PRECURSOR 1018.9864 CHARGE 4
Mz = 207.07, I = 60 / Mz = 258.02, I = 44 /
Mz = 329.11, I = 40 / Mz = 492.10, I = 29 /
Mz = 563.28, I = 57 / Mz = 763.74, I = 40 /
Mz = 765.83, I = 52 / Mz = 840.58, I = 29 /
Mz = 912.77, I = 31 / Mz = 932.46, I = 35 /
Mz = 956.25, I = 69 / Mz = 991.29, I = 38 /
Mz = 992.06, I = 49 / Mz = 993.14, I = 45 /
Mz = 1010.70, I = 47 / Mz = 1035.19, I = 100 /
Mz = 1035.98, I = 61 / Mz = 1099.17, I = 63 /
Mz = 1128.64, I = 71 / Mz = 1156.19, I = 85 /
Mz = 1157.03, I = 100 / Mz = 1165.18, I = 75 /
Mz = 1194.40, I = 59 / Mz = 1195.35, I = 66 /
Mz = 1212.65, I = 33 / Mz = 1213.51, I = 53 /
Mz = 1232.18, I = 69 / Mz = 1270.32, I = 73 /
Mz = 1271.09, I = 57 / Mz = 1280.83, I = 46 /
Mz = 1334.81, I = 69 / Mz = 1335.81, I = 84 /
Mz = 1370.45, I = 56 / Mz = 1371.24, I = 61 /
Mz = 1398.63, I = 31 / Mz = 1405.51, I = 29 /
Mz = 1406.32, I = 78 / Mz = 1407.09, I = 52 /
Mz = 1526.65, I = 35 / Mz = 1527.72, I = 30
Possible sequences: {"SFQEAQSELNQAAEDLNQSAGEVVHASRGQSGELAAASGK isolated at M+1": "90%"}
Modifications: none | Elemental formula: C167H267N53O66 | Calculated monoisotopic mass: 4070.9166 Da | Share of listed intensity explained: 39% | Bonds covered: 11 of 39 | Neutral mass: 4071.916 Da (M+1 peak)
Identified fragments:
| m/z | ion |
|---|---|
| 956.25 | y20²⁺ |
| 991.29 | y21²⁺ |
| 1035.19 | y22²⁺ |
| 1156.19 | y24²⁺ |
| 1212.65 | y25²⁺ |
| 1270.32 | y26²⁺ |
| 1334.81 | y27²⁺ |
| 1370.45 | y28²⁺ |
| 1405.51 | y29²⁺ |
| 1194.40 | y36³⁺ |
| 492.10 | b4 |
| 563.28 | b5 |
| 207.07 | a2 |
| 1099.17 | y23²⁺ or y33³⁺ |
| 1526.65 | y16 or y31²⁺ |

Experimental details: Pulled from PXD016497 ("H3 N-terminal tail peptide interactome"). This one is from Xenopus laevis. The sample: material: egg extract; extract: biotinylated H3.3 N-terminal tail peptide pull-down, streptavidin beads. Digested with trypsin. Instrument: Orbitrap Fusion (fragmentation by HCD). Fragment masses are of low resolution, good to about 0.5 m/z.